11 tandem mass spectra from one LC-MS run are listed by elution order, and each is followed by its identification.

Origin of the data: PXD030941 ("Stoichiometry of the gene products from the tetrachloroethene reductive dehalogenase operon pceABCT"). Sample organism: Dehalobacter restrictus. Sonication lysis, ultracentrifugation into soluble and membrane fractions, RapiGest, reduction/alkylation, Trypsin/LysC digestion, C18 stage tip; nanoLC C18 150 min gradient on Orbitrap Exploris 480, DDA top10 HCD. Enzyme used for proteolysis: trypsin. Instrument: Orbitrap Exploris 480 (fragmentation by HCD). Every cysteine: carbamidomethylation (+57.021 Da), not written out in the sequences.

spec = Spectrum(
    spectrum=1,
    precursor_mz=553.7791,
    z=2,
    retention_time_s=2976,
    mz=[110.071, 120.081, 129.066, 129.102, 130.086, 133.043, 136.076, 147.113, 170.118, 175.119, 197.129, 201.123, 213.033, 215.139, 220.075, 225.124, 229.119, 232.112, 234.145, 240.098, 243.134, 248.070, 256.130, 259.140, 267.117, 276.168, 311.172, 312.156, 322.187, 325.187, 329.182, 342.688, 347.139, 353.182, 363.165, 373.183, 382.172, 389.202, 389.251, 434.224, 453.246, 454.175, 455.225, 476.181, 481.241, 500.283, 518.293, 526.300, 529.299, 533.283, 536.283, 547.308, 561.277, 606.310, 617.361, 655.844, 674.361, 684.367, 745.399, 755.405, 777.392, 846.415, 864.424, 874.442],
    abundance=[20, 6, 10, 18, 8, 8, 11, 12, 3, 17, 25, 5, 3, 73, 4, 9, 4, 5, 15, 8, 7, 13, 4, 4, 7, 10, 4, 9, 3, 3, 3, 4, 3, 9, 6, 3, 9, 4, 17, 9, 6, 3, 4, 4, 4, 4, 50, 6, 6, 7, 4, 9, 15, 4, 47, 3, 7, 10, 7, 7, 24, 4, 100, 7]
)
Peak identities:
- immonium C(cam), 133.043
- y1, 175.119
- int IS, 201.123
- a2, 215.139
- int SC-CO, 220.075
- b2-H2O, 225.124
- int VE, 229.119
- b2, 243.134
- int SC, 248.070
- y2-NH3, 259.140
- y2, 276.168
- b3-H2O, 312.156
- int SCV, 347.139
- y6++, 389.202
- y3, 389.251
- int SCVE, 476.181
- y4-H2O, 500.283
- y4, 518.293
- y5, 617.361
- y6, 777.392
- y7-H2O, 846.415
- y7, 864.424
Proposed sequence: EISCVELTR - almost certain
Modified residues: only the fixed ones
Matched intensity: 57%
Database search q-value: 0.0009
Protein: Glutamyl-tRNA(Gln) amidotransferase subunit A (gatA, A0A857DIK4)

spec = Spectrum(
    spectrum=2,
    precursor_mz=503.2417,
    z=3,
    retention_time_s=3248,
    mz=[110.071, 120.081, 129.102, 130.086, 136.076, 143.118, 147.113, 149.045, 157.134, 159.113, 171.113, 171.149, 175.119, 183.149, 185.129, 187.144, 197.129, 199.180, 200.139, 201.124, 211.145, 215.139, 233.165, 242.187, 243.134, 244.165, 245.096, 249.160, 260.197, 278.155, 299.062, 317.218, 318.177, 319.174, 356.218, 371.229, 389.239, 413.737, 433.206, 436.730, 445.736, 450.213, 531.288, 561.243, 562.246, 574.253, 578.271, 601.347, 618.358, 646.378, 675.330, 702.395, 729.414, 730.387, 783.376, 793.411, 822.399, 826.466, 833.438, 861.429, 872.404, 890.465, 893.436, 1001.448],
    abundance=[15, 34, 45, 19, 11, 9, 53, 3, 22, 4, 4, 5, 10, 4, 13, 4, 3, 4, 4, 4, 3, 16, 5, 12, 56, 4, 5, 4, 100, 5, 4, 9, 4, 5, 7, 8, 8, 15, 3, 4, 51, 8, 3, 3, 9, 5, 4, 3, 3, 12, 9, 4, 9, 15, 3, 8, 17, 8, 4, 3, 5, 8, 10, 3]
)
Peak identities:
- immonium H, 110.071
- immonium F, 120.081
- a2, 157.134
- y1, 175.119
- b2, 185.129
- y3, 319.174
- y4, 450.213
- y5-NH3, 561.243
- y5, 578.271
- b7, 783.376
- y7, 872.404
- y8, 1001.448
Proposed sequence: ALANHEFFQMSGR - almost certain
Modified residues: none
Matched intensity: 17%
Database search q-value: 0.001
Protein: DEAD/DEAH box helicase (GQ588_06430, A0A857DI50)
Apparently also in the isolation window: IPM(ox)TLDGLK [z=2] - y1 147.113, b2 211.145, y2 260.197, y3 317.218, y6 646.378, y7 793.411, y8 890.465

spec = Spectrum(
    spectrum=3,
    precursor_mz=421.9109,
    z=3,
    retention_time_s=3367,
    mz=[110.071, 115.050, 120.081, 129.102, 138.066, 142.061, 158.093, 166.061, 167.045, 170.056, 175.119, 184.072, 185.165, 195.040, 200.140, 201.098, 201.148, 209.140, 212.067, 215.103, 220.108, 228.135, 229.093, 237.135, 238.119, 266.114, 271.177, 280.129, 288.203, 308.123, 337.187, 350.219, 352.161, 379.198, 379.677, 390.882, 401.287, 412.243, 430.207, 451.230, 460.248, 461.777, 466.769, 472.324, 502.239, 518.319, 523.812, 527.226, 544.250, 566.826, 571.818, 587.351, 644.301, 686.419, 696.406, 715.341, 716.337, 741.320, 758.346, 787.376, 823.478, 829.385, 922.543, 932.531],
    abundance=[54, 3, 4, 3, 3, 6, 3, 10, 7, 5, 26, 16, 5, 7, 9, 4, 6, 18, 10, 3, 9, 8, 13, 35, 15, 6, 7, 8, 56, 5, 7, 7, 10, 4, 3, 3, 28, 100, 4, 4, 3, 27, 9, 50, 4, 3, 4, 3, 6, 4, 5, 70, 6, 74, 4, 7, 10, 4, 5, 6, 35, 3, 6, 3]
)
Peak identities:
- immonium H, 110.071
- y1-NH3, 158.093
- y1, 175.119
- int NL-CO, 200.140
- a2, 201.098
- y3++, 201.148
- int VH-CO, 209.140
- b2-NH3, 212.067
- int VD, 215.103
- int NL, 228.135
- b2, 229.093
- int VH, 237.135
- y2-NH3, 271.177
- y2, 288.203
- int LVH, 350.219
- int HVD, 352.161
- y3, 401.287
- y7++, 412.243
- int VHVD, 451.230
- y8++, 461.777
- y4, 472.324
- y9++, 518.319
- y10-NH3++, 566.826
- y5, 587.351
- y6, 686.419
- y7, 823.478
- y8, 922.543
Proposed sequence: NNLVHVDALIR - almost certain
Modified residues: none
Matched intensity: 75%
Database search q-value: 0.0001
Protein: Cobaltochelatase subunit CobN (cobN, A0A857DGR8)

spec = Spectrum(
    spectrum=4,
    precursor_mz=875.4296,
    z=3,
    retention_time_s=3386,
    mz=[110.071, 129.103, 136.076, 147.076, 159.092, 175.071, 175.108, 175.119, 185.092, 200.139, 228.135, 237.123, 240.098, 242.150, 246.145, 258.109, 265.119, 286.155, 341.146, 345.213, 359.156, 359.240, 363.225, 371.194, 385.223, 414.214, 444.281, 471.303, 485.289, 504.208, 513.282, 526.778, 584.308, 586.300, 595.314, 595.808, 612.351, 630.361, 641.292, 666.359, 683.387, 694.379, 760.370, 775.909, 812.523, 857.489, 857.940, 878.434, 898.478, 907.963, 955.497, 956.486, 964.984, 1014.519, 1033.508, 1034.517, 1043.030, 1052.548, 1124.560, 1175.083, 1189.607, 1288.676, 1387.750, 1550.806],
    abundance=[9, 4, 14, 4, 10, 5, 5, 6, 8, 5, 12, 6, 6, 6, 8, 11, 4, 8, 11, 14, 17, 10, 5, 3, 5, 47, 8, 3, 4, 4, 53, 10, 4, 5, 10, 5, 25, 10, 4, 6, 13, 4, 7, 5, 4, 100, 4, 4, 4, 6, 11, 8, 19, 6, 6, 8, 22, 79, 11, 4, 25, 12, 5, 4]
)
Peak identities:
- immonium H, 110.071
- immonium Y, 136.076
- a2, 147.076
- b2, 175.071
- y1, 175.119
- int TY-CO, 237.123
- b3-H2O, 258.109
- int TY, 265.119
- b4-H2O, 359.156
- y3, 359.240
- y10++, 526.778
- y11-H2O++, 586.300
- y11++, 595.314
- y13++, 694.379
- y14++, 775.909
- y8, 898.478
- y16++, 907.963
- y9, 955.497
- y17++, 964.984
- y18++, 1014.519
- y19-NH3++, 1034.517
- y19++, 1043.030
- y10, 1052.548
- y20++, 1124.560
- y21++, 1175.083
- y11, 1189.607
- y12, 1288.676
- y13, 1387.750
- y14, 1550.806
Proposed sequence: SSTTYGVNTYYVVHPGPAQQDLAR - almost certain
Modified residues: none
Matched intensity: 44%
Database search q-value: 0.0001
Protein: RNA methyltransferase (GQ588_05635, A0A857DFV3)

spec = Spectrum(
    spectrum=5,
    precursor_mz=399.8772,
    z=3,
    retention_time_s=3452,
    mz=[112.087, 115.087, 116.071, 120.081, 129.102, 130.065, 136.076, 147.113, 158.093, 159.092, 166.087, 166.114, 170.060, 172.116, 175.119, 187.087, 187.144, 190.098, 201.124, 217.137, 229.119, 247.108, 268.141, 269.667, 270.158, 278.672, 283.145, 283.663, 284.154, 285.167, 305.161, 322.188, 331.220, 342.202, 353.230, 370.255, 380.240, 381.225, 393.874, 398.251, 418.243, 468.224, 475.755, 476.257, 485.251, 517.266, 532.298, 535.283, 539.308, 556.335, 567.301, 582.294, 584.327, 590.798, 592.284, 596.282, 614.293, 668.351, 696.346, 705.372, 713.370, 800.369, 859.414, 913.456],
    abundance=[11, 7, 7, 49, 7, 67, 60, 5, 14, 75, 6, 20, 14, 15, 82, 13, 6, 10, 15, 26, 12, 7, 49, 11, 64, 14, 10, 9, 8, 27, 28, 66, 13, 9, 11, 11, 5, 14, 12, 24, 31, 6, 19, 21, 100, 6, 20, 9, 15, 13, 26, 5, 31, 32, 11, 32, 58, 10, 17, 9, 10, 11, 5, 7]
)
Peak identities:
- immonium R-NH3, 112.087
- immonium F, 120.081
- immonium Y, 136.076
- y1-NH3, 158.093
- immonium W, 159.092
- y1, 175.119
- b2-NH3, 268.141
- b4-H2O++, 283.663
- b4-NH3++, 284.154
- b2, 285.167
- y2-NH3, 305.161
- y2, 322.188
- a3, 370.255
- b3-H2O, 380.240
- b3-NH3, 381.225
- prec-H2O+++, 393.874
- b3, 398.251
- y3-NH3, 468.224
- y3, 485.251
- y7++, 535.283
- a4, 556.335
- b4-NH3, 567.301
- b4, 584.327
- y4-H2O, 596.282
- y4, 614.293
- b5-NH3, 696.346
- b5, 713.370
- y5, 800.369
- b6-NH3, 859.414
- y6, 913.456
Proposed sequence: QRLWEYFR - almost certain
Modified residues: none
Matched intensity: 61%
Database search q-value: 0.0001
Protein: UbiD family decarboxylase (GQ588_10250, A0A857DJ56)

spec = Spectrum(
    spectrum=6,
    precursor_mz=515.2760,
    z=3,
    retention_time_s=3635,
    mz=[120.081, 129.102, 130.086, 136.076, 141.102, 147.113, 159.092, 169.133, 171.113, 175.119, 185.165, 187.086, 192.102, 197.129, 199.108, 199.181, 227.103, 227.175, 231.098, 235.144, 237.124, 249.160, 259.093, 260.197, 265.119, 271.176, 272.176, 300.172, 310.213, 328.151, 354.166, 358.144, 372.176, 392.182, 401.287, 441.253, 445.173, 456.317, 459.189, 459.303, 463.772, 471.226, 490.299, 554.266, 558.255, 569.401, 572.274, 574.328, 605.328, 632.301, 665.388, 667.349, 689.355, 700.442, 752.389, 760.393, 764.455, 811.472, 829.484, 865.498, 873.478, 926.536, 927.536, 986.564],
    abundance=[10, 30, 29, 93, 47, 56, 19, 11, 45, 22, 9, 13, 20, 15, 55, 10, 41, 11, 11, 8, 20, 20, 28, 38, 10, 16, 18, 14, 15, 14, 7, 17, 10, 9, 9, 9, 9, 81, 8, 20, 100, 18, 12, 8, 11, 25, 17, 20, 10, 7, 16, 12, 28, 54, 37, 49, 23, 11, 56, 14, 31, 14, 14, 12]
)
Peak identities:
- y1-H2O, 129.102
- y1-NH3, 130.086
- y1, 147.113
- immonium W, 159.092
- a2, 272.176
- b2, 300.172
- int EEI-H2O, 354.166
- int EEI, 372.176
- int WEE, 445.173
- y4, 459.303
- b4, 558.255
- y5, 574.328
- y6, 689.355
- y7, 760.393
- y8, 873.478
- y9, 986.564
Proposed sequence: LWEEILADDGVRK - almost certain
Modified residues: none
Matched intensity: 24%
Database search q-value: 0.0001
Protein: DNA polymerase I (polA, A0A857DJX1)
Apparently also in the isolation window: TPEMLPVLK [z=2] - b2 199.108, y2 260.197, b3 328.151, y4 456.317, b4 459.189, y5 569.401, b5 572.274, y6 700.442, y7 829.484, y8 926.536

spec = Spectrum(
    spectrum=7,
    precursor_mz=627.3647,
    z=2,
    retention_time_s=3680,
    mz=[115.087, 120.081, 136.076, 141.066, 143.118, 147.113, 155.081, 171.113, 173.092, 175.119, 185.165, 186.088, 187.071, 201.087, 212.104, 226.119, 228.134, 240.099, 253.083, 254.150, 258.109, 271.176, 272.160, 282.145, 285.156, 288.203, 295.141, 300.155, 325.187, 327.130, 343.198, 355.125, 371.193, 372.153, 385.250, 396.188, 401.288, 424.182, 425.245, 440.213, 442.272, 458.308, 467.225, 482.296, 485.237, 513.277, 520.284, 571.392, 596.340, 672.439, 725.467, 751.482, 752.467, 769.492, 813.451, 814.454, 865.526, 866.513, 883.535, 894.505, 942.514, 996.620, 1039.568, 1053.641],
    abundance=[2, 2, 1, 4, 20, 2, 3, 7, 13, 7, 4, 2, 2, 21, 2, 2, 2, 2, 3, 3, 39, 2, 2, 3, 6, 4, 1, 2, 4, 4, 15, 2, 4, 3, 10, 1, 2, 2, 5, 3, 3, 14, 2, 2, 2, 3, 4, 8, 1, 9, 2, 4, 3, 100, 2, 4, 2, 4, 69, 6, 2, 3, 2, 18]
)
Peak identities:
- int GI-CO, 143.118
- int GI, 171.113
- a2, 173.092
- y1, 175.119
- int EG, 187.071
- b2, 201.087
- int NP, 212.104
- int IN, 228.134
- b3-H2O, 240.099
- int TLG-H2O, 254.150
- b3, 258.109
- y2-NH3, 271.176
- int TLG, 272.160
- int EGI-H2O, 282.145
- int GIN, 285.156
- y2, 288.203
- int EGI, 300.155
- int INP, 325.187
- a4, 343.198
- b4, 371.193
- y7++, 385.250
- y3, 401.288
- y8++, 442.272
- y4, 458.308
- b5-H2O, 467.225
- int PTLGI, 482.296
- b5, 485.237
- y5, 571.392
- y6, 672.439
- y7-H2O, 751.482
- y7-NH3, 752.467
- y7, 769.492
- y8-H2O, 865.526
- y8-NH3, 866.513
- y8, 883.535
- y9, 996.620
- y10, 1053.641
Proposed sequence: AEGINPTLGIIR - almost certain
Modified residues: none
Matched intensity: 85%
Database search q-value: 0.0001
Protein: Bifunctional protein FolD (folD, A0A857DF67)

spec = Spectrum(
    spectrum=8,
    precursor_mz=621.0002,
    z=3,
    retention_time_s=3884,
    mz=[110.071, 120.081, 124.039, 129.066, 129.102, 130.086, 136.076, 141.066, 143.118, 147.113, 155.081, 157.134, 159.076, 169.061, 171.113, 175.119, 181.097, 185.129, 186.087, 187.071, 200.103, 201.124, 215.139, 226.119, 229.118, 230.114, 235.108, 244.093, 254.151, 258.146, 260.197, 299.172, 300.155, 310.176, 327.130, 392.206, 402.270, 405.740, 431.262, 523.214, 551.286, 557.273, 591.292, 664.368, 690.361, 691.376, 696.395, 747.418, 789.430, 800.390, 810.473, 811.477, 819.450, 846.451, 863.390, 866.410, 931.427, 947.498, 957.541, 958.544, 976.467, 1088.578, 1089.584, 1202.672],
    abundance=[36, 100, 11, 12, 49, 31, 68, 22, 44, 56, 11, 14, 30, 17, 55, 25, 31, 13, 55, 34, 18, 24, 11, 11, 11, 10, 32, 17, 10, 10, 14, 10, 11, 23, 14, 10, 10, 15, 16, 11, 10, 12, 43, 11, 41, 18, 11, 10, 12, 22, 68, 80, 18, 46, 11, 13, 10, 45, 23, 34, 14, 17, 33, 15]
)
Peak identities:
- y1-H2O, 129.102
- y1-NH3, 130.086
- y1, 147.113
- b2-NH3, 169.061
- b2, 186.087
- int SAA, 230.114
- int TGV, 258.146
- y2, 260.197
- b3, 299.172
- y4, 431.262
- y5, 591.292
- y6, 690.361
- y7, 789.430
- y8, 846.451
- y9, 947.498
Proposed sequence: ANISAATATITGVVCGNIK - almost certain
Modified residues: only the fixed ones
Matched intensity: 28%
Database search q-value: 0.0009
Protein: Cell shape determination protein CcmA (GQ588_06580, A0A857DHZ3)

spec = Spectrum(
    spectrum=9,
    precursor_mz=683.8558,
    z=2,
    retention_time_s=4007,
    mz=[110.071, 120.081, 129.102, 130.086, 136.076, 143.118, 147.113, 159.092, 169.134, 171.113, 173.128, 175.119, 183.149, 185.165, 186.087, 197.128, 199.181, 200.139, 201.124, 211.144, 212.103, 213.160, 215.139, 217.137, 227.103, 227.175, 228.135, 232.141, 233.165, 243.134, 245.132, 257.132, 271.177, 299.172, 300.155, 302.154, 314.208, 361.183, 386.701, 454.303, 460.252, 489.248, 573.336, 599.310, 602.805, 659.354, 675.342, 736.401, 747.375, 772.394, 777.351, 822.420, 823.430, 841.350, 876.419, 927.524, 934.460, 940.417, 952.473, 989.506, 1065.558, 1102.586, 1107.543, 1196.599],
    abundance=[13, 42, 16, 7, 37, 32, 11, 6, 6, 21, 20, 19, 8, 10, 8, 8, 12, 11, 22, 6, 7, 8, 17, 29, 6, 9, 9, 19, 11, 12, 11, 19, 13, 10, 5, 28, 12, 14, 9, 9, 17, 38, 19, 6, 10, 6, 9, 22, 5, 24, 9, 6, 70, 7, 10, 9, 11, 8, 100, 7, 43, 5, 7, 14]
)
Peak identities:
- immonium Y, 136.076
- a2, 143.118
- b2, 171.113
- y1, 175.119
- int LV-CO, 185.165
- int LV, 213.160
- int IE-CO, 215.139
- int LM-CO, 217.137
- y2, 232.141
- int IE, 243.134
- int LM, 245.132
- b3, 302.154
- y3, 361.183
- y4, 460.252
- y5, 573.336
- prec-NH3++, 675.342
- y6, 736.401
- y7, 823.430
- y8-H2O, 934.460
- y8, 952.473
- y9, 1065.558
- y10, 1196.599
Proposed sequence: GLMIESYLVEGR - almost certain
Modified residues: none
Matched intensity: 54%
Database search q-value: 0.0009
Protein: Phospho-2-dehydro-3-deoxyheptonate aldolase (GQ588_09700, A0A857DJV6)

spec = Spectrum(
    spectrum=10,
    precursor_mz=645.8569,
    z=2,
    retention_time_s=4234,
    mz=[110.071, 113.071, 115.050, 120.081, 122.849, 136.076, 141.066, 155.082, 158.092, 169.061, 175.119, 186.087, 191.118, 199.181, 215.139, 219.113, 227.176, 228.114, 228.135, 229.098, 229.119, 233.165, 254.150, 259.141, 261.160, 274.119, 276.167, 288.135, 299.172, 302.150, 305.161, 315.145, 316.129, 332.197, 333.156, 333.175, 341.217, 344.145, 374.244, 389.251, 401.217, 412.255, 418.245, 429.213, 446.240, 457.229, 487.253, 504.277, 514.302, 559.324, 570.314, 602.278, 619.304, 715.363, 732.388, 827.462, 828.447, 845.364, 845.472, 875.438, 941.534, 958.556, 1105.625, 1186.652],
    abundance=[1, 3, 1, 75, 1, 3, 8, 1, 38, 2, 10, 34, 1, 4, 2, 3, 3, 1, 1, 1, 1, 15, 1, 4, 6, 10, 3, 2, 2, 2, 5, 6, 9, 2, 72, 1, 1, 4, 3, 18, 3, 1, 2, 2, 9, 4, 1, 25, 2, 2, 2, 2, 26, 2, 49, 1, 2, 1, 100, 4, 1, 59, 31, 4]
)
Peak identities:
- immonium F, 120.081
- a2, 158.092
- b2-NH3, 169.061
- y1, 175.119
- b2, 186.087
- int AF-CO, 191.118
- int IL-CO, 199.181
- int IT, 215.139
- int AF, 219.113
- int IL, 227.176
- int ID, 229.119
- int FI-CO, 233.165
- y2-NH3, 259.141
- int FI, 261.160
- y2, 276.167
- a3, 305.161
- b3-H2O, 315.145
- b3-NH3, 316.129
- int AFI, 332.197
- b3, 333.156
- int IDD, 344.145
- int FIL, 374.244
- y3, 389.251
- a4, 418.245
- b4-NH3, 429.213
- b4, 446.240
- int LIDD, 457.229
- y4-NH3, 487.253
- y4, 504.277
- b5, 559.324
- y5-NH3, 602.278
- y5, 619.304
- y6-NH3, 715.363
- y6, 732.388
- y7-H2O, 827.462
- y7-NH3, 828.447
- y7, 845.472
- y8-NH3, 941.534
- y8, 958.556
- y9, 1105.625
Proposed sequence: NAFILIDDITR - almost certain
Modified residues: none
Matched intensity: 92%
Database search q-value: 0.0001
Protein: Stage 0 sporulation protein A homolog (GQ588_13725, A0A857DLD9)

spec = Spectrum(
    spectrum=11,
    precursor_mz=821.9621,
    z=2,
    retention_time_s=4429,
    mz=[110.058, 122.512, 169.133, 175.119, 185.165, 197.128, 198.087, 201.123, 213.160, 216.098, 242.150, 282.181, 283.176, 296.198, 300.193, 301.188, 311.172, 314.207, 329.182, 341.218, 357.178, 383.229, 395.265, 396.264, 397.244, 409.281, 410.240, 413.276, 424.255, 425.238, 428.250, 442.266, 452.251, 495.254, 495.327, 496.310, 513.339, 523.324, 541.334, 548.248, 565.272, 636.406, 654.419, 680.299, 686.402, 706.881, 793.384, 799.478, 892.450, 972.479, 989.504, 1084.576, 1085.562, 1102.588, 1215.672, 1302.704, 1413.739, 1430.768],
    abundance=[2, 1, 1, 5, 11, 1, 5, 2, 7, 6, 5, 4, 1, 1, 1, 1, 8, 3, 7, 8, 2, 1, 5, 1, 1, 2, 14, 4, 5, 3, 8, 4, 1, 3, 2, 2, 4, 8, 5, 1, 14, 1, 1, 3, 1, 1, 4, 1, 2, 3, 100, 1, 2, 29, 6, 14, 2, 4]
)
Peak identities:
- int PV-CO, 169.133
- y1, 175.119
- a2, 185.165
- int PV, 197.128
- int QS-H2O, 198.087
- int SL, 201.123
- b2, 213.160
- int QS, 216.098
- int IQ, 242.150
- int SLL-H2O, 296.198
- int IQS-H2O, 311.172
- int SLL, 314.207
- int IQS, 329.182
- b3, 341.218
- b4-H2O, 410.240
- int PVLD, 425.238
- b4, 428.250
- int IQSL, 442.266
- y8++, 495.254
- a5, 513.339
- b5-H2O, 523.324
- b5, 541.334
- y4-NH3, 548.248
- y4, 565.272
- b6-H2O, 636.406
- b6, 654.419
- y5, 680.299
- y12-H2O++, 706.881
- y6, 793.384
- y7, 892.450
- y8-NH3, 972.479
- y8, 989.504
- y9-H2O, 1084.576
- y9-NH3, 1085.562
- y9, 1102.588
- y10, 1215.672
- y11, 1302.704
- y12-NH3, 1413.739
- y12, 1430.768
Proposed sequence: VIQSLLPVLDNFER - almost certain
Modified residues: none
Matched intensity: 89%
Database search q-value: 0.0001
Protein: Protein GrpE (grpE, A0A857DHN0)